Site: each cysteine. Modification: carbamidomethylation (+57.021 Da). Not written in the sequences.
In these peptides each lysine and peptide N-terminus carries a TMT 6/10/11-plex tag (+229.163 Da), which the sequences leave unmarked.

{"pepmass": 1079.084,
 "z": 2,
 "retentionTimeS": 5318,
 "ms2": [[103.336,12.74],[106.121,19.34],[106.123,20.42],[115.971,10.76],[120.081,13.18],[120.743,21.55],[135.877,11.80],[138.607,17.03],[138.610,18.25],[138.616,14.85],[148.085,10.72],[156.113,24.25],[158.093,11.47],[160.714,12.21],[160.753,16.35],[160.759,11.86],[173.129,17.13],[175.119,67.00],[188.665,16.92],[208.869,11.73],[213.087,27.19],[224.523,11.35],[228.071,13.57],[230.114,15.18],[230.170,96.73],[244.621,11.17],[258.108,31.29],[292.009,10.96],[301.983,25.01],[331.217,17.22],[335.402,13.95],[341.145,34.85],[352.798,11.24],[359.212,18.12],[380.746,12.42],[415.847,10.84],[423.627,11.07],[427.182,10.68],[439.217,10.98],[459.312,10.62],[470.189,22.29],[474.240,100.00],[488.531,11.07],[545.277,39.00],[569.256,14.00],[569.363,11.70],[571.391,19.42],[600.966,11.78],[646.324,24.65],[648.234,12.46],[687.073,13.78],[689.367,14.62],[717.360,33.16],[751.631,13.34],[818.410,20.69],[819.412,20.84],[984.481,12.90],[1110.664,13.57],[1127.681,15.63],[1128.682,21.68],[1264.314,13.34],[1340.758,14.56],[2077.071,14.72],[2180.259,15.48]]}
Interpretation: EDATATPDQEVSILGILR
Assignment confidence: very strong
Formula: C90[13C]4H158N23[15N]O33; Monoisotopic mass: 2156.1528 Da; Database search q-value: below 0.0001; Precursor neutral mass: 2156.153 Da; Order not shown by the fragments: P7-D8, Q9-I13, L14-L17
Labelled peaks:
474.240: b(2)
230.170: cleaved tag
175.119: y(1)
545.277: b(3)
341.145: internal PDQ
717.360: b(5)
646.324: b(4)
470.189: internal PDQE
1128.682: y(10)+i
819.412: b(6)+i
818.410: b(6)
571.391: y(5)
359.212: b(1)
331.217: a(1)
1127.681: y(10)
689.367: a(5)
569.256: internal PDQEV
158.093: y(1)-NH3

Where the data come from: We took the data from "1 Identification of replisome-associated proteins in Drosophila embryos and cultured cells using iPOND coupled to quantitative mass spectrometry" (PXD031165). Organism(s): Drosophila melanogaster. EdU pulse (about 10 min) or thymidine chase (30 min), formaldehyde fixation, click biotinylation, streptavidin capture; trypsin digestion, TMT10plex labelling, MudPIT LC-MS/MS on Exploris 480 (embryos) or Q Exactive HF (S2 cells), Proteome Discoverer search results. Digestion: trypsin. The fragmentation method was HCD.